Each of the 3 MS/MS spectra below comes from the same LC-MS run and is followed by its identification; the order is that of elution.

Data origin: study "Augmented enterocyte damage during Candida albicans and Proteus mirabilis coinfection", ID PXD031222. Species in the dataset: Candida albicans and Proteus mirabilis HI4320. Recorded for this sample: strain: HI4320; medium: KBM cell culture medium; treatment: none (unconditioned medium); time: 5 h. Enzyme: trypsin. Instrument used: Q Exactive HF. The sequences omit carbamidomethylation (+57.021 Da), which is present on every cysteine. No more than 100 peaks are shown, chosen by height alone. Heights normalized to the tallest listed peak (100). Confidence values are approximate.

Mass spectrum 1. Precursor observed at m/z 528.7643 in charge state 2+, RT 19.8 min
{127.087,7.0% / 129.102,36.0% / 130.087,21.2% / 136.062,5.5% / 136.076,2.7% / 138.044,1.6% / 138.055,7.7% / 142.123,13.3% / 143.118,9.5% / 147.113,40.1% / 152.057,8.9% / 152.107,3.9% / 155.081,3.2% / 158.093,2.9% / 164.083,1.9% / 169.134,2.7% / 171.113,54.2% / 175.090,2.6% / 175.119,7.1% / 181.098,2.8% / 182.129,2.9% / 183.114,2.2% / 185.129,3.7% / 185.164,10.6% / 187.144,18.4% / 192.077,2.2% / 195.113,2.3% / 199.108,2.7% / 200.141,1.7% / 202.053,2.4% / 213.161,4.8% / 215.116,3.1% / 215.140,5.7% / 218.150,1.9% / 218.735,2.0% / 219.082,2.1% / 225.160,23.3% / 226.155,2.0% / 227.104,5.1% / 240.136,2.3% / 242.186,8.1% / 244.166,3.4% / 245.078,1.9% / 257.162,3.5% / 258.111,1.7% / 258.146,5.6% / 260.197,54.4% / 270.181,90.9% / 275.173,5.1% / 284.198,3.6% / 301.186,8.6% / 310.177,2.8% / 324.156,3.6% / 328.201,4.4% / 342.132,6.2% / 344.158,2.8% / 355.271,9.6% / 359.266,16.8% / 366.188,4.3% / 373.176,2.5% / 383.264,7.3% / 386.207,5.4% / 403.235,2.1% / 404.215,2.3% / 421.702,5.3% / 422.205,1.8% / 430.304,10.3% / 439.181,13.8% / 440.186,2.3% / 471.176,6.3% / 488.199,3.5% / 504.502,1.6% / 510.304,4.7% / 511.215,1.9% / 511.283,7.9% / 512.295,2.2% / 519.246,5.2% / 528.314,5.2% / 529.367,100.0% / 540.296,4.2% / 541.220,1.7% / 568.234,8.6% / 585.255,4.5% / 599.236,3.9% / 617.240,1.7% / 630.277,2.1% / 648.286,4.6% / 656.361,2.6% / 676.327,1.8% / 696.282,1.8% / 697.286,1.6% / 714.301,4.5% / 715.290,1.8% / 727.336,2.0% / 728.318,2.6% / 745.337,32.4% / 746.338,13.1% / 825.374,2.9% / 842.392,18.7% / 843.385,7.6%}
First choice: ITPPEDEQK
P(correct): 0.99
Also possible: nothing close
Bond coverage: 7 of 8; Taxon: Proteus mirabilis; Neutral mass: 1055.514 Da
Assigned peaks: [(147.113, "y1+"), (275.173, "y2+"), (404.215, "y3+"), (519.246, "y4+"), (648.286, "y5+"), (745.337, "y6+"), (373.176, "y6++"), (842.392, "y7+"), (421.702, "y7++"), (215.140, "b2+"), (129.102, "y1-H2O+"), (130.087, "y1-NH3+"), (257.162, "y2-H2O+"), (258.146, "y2-NH3+"), (386.207, "y3-H2O+"), (630.277, "y5-H2O+"), (727.336, "y6-H2O+"), (728.318, "y6-NH3+"), (825.374, "y7-NH3+"), (187.144, "a2+"), (284.198, "a3+"), (324.156, "int. PPE"), (342.132, "int. PED"), (439.181, "int. PPED"), (471.176, "int. PEDE"), (599.236, "int. PEDEQ"), (696.282, "int. PPEDEQ"), (422.205, "y7++ isotope"), (440.186, "int. PPED isotope"), (697.286, "int. PPEDEQ isotope"), (746.338, "y6+ isotope")]

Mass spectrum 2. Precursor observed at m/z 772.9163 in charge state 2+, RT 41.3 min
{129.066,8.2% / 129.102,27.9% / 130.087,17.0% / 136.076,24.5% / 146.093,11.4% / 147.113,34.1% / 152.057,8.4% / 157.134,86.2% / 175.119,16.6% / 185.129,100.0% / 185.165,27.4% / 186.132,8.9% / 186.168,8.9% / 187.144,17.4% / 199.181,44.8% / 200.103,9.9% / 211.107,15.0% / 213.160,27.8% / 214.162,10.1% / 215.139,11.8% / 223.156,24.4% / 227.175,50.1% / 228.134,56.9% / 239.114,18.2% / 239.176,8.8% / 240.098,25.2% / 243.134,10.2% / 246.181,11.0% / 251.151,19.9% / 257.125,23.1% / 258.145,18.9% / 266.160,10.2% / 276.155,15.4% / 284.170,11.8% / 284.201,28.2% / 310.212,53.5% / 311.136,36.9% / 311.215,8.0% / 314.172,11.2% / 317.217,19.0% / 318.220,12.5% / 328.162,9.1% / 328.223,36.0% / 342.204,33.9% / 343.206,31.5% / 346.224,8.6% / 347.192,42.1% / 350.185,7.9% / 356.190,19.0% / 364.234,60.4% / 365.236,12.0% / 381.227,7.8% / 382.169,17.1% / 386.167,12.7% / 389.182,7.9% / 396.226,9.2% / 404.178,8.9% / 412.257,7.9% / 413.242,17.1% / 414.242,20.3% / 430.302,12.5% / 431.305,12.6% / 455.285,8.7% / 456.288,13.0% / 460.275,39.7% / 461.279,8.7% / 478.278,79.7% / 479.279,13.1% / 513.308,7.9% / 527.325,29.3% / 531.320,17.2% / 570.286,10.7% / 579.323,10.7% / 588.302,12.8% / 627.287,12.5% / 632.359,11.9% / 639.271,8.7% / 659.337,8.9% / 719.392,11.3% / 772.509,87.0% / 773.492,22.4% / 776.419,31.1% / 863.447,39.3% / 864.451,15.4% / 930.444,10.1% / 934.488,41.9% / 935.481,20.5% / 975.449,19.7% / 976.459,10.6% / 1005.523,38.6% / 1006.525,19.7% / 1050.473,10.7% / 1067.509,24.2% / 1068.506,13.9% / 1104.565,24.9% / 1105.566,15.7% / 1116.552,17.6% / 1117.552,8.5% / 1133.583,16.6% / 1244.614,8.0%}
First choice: AIVQQAASGSTALAEK
P(correct): 0.99
Also possible: nothing close
Bond coverage: 14 of 15; Taxon: Proteus mirabilis; Neutral mass: 1543.818 Da
Assigned peaks: [(147.113, "y1+"), (276.155, "y2+"), (347.192, "y3+"), (460.275, "y4+"), (531.320, "y5+"), (632.359, "y6+"), (719.392, "y7+"), (776.419, "y8+"), (863.447, "y9+"), (934.488, "y10+"), (1005.523, "y11+"), (1133.583, "y12+"), (185.129, "b2+"), (284.201, "b3+"), (412.257, "b4+"), (129.102, "y1-H2O+"), (130.087, "y1-NH3+"), (258.145, "y2-H2O+"), (513.308, "y5-H2O+"), (1116.552, "y12-NH3+"), (1244.614, "y13-NH3+"), (157.134, "a2+"), (314.172, "int. LAE"), (328.162, "int. QQA"), (356.190, "int. VQQ"), (186.132, "b2+ isotope"), (461.279, "y4+ isotope"), (864.451, "y9+ isotope"), (1006.525, "y11+ isotope"), (1117.552, "y12-NH3+ isotope")]

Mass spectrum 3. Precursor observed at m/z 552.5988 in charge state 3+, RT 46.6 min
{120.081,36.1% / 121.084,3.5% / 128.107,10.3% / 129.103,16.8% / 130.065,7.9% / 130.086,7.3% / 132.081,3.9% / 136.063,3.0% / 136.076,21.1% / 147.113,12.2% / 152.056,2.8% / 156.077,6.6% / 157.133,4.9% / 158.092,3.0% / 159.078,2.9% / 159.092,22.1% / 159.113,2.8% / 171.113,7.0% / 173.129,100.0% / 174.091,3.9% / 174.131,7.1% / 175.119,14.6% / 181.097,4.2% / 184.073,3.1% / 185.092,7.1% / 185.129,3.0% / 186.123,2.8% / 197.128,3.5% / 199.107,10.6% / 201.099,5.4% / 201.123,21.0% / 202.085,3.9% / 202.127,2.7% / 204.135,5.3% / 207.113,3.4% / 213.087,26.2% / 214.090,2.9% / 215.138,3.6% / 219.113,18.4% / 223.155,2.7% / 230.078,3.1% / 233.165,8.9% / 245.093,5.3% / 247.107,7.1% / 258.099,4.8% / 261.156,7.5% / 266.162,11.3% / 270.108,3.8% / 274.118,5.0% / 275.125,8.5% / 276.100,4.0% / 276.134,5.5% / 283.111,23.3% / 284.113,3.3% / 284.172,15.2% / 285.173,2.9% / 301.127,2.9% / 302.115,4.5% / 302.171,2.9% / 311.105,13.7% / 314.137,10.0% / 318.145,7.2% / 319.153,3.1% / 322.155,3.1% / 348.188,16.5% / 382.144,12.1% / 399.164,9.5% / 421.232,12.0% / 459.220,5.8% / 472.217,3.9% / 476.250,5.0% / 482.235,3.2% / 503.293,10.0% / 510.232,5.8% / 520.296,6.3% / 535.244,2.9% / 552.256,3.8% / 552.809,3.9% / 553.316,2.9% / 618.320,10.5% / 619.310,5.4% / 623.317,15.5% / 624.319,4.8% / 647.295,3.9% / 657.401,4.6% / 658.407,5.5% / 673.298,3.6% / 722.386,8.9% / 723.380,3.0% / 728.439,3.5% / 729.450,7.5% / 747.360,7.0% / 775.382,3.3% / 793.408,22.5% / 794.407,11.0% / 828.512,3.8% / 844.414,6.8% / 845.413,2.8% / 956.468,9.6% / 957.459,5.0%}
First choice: SITPDWYGTDVHHK
P(correct): 0.99
Also possible: nothing close
Bond coverage: 8 of 13; Taxon: Proteus mirabilis; Neutral mass: 1654.775 Da
Assigned peaks: [(147.113, "y1+"), (284.172, "y2+"), (421.232, "y3+"), (520.296, "y4+"), (793.408, "y7+"), (956.468, "y8+"), (201.123, "b2+"), (302.171, "b3+"), (129.103, "y1-H2O+"), (130.086, "y1-NH3+"), (266.162, "y2-H2O+"), (775.382, "y7-H2O+"), (173.129, "a2+"), (314.137, "int. TPD"), (399.164, "int. PDW"), (136.076, "imm. Y"), (159.092, "imm. W"), (174.131, "a2+ isotope"), (202.127, "b2+ isotope"), (285.173, "y2+ isotope"), (794.407, "y7+ isotope")]